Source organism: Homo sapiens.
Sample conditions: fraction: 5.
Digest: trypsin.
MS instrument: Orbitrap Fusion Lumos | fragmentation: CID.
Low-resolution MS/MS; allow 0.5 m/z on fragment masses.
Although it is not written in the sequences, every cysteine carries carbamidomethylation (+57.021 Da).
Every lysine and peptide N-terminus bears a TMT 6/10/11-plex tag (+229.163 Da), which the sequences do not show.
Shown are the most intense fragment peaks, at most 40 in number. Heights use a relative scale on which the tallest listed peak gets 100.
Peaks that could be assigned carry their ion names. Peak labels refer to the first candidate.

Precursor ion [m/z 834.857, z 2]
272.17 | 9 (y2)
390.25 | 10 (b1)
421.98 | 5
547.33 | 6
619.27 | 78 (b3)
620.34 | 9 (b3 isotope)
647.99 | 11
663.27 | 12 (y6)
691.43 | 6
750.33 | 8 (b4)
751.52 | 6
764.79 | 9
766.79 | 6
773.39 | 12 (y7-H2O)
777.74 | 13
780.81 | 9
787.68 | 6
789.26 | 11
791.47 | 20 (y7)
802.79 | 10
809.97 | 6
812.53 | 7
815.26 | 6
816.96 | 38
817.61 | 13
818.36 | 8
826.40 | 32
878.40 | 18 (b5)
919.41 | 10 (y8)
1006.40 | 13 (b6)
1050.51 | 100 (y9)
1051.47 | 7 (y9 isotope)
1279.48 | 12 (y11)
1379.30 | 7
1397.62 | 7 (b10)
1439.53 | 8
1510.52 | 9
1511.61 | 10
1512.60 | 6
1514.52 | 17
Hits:
1) CNDMQQSGSCPR | 99%
Modified residues: only the fixed ones | Molecular formula: C60[13C]4H106N21[15N]O24S3 | Monoisotopic mass: 1667.7017 Da | Explained intensity: 55%